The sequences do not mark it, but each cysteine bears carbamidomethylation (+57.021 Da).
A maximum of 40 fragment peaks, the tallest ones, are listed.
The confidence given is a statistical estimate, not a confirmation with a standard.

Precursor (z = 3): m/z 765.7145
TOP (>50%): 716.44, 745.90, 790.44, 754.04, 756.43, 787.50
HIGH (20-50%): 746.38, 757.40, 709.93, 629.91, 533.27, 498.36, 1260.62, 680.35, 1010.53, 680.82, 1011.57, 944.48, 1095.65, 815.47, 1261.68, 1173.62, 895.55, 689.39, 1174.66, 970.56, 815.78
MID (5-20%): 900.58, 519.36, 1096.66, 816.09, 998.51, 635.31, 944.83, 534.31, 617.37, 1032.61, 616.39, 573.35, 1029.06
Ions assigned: 716.44 -> y6, 787.50 -> y7, 900.58 -> y8, 617.37 -> b6, 790.44 -> b15²⁺, 970.56 -> y9-NH3, 1095.65 -> y20-H2O²⁺, 689.39 -> b13-H2O²⁺, 745.90 -> b14-H2O²⁺
Putative IDs:
#1 SLSTVENQYAQSSLAPEAMLR [tentative]

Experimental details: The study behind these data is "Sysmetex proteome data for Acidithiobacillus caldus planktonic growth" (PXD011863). Species of origin: Acidithiobacillus caldus. The sample: material: planktonic cells. Proteins were proteolysed with trypsin. The instrument in this experiment was LTQ Orbitrap Elite. Fragment masses are of low resolution, good to about 0.5 m/z.